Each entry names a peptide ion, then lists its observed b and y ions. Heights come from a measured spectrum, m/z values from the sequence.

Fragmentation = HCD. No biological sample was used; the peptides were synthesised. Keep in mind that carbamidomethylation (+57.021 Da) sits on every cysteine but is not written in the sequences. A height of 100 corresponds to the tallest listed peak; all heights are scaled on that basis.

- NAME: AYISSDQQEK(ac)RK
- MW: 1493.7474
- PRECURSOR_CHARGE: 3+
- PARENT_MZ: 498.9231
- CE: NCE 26
mz=235.108 | ab=16.0 | label=b2
mz=348.192 | ab=1.0 | label=b3
mz=429.743 | ab=3.0 | label=y6++
mz=487.257 | ab=3.0 | label=y7++
mz=530.773 | ab=10.0 | label=y8++
mz=574.289 | ab=67.0 | label=y9++
mz=630.831 | ab=100.0 | label=y10++
mz=712.362 | ab=7.0 | label=y11++
mz=858.479 | ab=1.0 | label=y6
//

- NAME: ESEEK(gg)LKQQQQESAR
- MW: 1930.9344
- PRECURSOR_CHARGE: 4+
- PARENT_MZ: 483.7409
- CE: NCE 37
mz=167.098 | ab=2.0 | label=y3++
mz=175.119 | ab=46.0 | label=y1
mz=217.082 | ab=10.0 | label=b2
mz=246.156 | ab=23.0 | label=y2
mz=333.188 | ab=100.0 | label=y3
mz=346.124 | ab=3.0 | label=b3
mz=462.231 | ab=97.0 | label=y4
mz=475.167 | ab=2.0 | label=b4
mz=479.746 | ab=3.0 | label=b7++
mz=543.775 | ab=7.0 | label=b8++
mz=551.784 | ab=4.0 | label=y9++
mz=590.289 | ab=53.0 | label=y5
mz=607.804 | ab=3.0 | label=b9++
mz=608.326 | ab=2.0 | label=y10++
mz=717.305 | ab=3.0 | label=b5
mz=718.348 | ab=5.0 | label=y6
mz=830.389 | ab=3.0 | label=b6
mz=846.406 | ab=3.0 | label=y7
mz=974.465 | ab=2.0 | label=y8
//

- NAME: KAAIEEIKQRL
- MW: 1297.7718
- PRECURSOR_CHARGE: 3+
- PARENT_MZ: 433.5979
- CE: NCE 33
mz=132.102 | ab=19.4 | label=y1
mz=200.139 | ab=5.6 | label=b2
mz=271.176 | ab=5.6 | label=b3
mz=272.682 | ab=19.4 | label=y4++
mz=288.203 | ab=12.5 | label=y2
mz=329.224 | ab=31.9 | label=y5++
mz=384.261 | ab=5.6 | label=b4
mz=393.745 | ab=6.9 | label=y6++
mz=416.262 | ab=70.8 | label=y3
mz=458.267 | ab=34.7 | label=y7++
mz=506.295 | ab=4.2 | label=b9++
mz=514.809 | ab=38.9 | label=y8++
mz=544.357 | ab=100.0 | label=y4
mz=550.327 | ab=55.5 | label=y9++
mz=585.846 | ab=87.5 | label=y10++
mz=642.346 | ab=15.3 | label=b6
mz=657.441 | ab=36.1 | label=y5
mz=755.430 | ab=2.8 | label=b7
mz=786.483 | ab=31.9 | label=y6
mz=915.526 | ab=43.1 | label=y7
mz=1028.610 | ab=5.6 | label=y8
//

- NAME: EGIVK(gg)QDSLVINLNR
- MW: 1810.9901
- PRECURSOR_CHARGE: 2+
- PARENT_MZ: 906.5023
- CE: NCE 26
mz=175.119 | ab=24.0 | label=y1
mz=300.155 | ab=26.0 | label=b3
mz=402.246 | ab=19.0 | label=y3
mz=516.289 | ab=72.0 | label=y4
mz=586.325 | ab=14.0 | label=y10++
mz=629.373 | ab=54.0 | label=y5
mz=641.362 | ab=37.0 | label=b5
mz=707.394 | ab=43.0 | label=y11++
mz=728.441 | ab=40.0 | label=y6
mz=756.928 | ab=48.0 | label=y12++
mz=769.420 | ab=15.0 | label=b6
mz=928.557 | ab=24.0 | label=y8
mz=1043.584 | ab=69.0 | label=y9
mz=1084.563 | ab=18.0 | label=b9
mz=1171.643 | ab=100.0 | label=y10
mz=1296.716 | ab=17.0 | label=b11
mz=1413.781 | ab=36.0 | label=y11
//

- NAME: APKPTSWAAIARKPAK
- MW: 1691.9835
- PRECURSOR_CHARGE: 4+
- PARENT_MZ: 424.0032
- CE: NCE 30
mz=147.113 | ab=11.0 | label=y1
mz=169.097 | ab=7.0 | label=b2
mz=297.192 | ab=9.0 | label=b3
mz=309.203 | ab=4.0 | label=y9+++
mz=315.203 | ab=12.0 | label=y3
mz=384.706 | ab=5.0 | label=b7++
mz=392.264 | ab=14.0 | label=y7++
mz=427.782 | ab=47.0 | label=y8++
mz=460.270 | ab=6.0 | label=b13+++
mz=463.301 | ab=100.0 | label=y9++
mz=466.273 | ab=10.0 | label=y13+++
mz=495.293 | ab=8.0 | label=b5
mz=508.972 | ab=14.0 | label=y14+++
mz=541.323 | ab=7.0 | label=y15+++
mz=556.340 | ab=20.0 | label=y10++
mz=582.325 | ab=20.0 | label=b6
mz=599.399 | ab=6.0 | label=y5
mz=599.856 | ab=10.0 | label=y11++
mz=650.380 | ab=6.0 | label=y12++
mz=670.436 | ab=17.0 | label=y6
mz=689.901 | ab=20.0 | label=b13++
mz=698.907 | ab=97.0 | label=y13++
mz=768.404 | ab=5.0 | label=b7
mz=783.520 | ab=15.0 | label=y7
mz=854.557 | ab=10.0 | label=y8
mz=925.594 | ab=10.0 | label=y9
//

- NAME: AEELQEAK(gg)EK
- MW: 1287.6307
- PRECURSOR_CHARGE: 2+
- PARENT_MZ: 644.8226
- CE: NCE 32
mz=147.113 | ab=12.0 | label=y1
mz=201.087 | ab=100.0 | label=b2
mz=276.155 | ab=11.0 | label=y2
mz=330.130 | ab=74.0 | label=b3
mz=443.214 | ab=17.0 | label=b4
mz=480.261 | ab=4.0 | label=y7++
mz=518.293 | ab=31.0 | label=y3
mz=571.272 | ab=6.0 | label=b5
mz=589.330 | ab=54.0 | label=y4
mz=718.373 | ab=79.0 | label=y5
mz=846.432 | ab=71.0 | label=y6
mz=959.516 | ab=57.0 | label=y7
mz=1088.558 | ab=36.0 | label=y8
//

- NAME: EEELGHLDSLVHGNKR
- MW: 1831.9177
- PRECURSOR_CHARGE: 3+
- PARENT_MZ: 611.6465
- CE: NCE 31
mz=175.119 | ab=10.0 | label=y1
mz=259.092 | ab=6.0 | label=b2
mz=303.214 | ab=1.0 | label=y2
mz=306.172 | ab=16.0 | label=y5++
mz=355.706 | ab=4.0 | label=y6++
mz=388.135 | ab=4.0 | label=b3
mz=455.764 | ab=5.0 | label=y8++
mz=474.278 | ab=16.0 | label=y4
mz=513.278 | ab=3.0 | label=y9++
mz=569.820 | ab=9.0 | label=y10++
mz=611.337 | ab=100.0 | label=y5
mz=638.349 | ab=7.0 | label=y11++
mz=666.860 | ab=21.0 | label=y12++
mz=710.406 | ab=5.0 | label=y6
mz=723.402 | ab=9.0 | label=y13++
mz=787.924 | ab=8.0 | label=y14++
mz=808.384 | ab=1.0 | label=b7
mz=910.522 | ab=4.0 | label=y8
mz=1010.443 | ab=2.0 | label=b9
mz=1025.549 | ab=5.0 | label=y9
mz=1123.527 | ab=2.0 | label=b10
mz=1138.633 | ab=4.0 | label=y10
mz=1222.595 | ab=2.0 | label=b11
//

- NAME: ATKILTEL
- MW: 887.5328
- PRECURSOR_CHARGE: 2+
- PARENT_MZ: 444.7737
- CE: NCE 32
mz=132.102 | ab=100.0 | label=y1
mz=173.092 | ab=17.0 | label=b2
mz=261.145 | ab=5.0 | label=y2
mz=301.187 | ab=10.0 | label=b3
mz=362.192 | ab=5.0 | label=y3
mz=409.255 | ab=7.0 | label=y7++
mz=414.271 | ab=35.0 | label=b4
mz=475.276 | ab=2.0 | label=y4
mz=527.355 | ab=15.0 | label=b5
mz=628.403 | ab=9.0 | label=b6
mz=716.455 | ab=16.0 | label=y6
mz=757.445 | ab=8.0 | label=b7
mz=817.503 | ab=5.0 | label=y7
//

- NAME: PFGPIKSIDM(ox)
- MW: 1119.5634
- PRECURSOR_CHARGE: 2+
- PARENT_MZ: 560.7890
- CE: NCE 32
mz=166.053 | ab=47.0 | label=y1
mz=245.128 | ab=42.0 | label=b2
mz=281.080 | ab=25.0 | label=y2
mz=302.150 | ab=22.0 | label=b3
mz=394.164 | ab=2.0 | label=y3
mz=399.203 | ab=1.0 | label=b4
mz=410.218 | ab=11.0 | label=y7++
mz=438.728 | ab=2.0 | label=y8++
mz=478.266 | ab=3.0 | label=b9++
mz=481.196 | ab=5.0 | label=y4
mz=512.287 | ab=9.0 | label=b5
mz=609.291 | ab=25.0 | label=y5
mz=640.382 | ab=7.0 | label=b6
mz=722.375 | ab=5.0 | label=y6
mz=727.414 | ab=4.0 | label=b7
mz=819.428 | ab=26.0 | label=y7
mz=840.498 | ab=10.0 | label=b8
mz=876.450 | ab=100.0 | label=y8
mz=955.525 | ab=13.0 | label=b9
mz=1023.518 | ab=39.0 | label=y9
//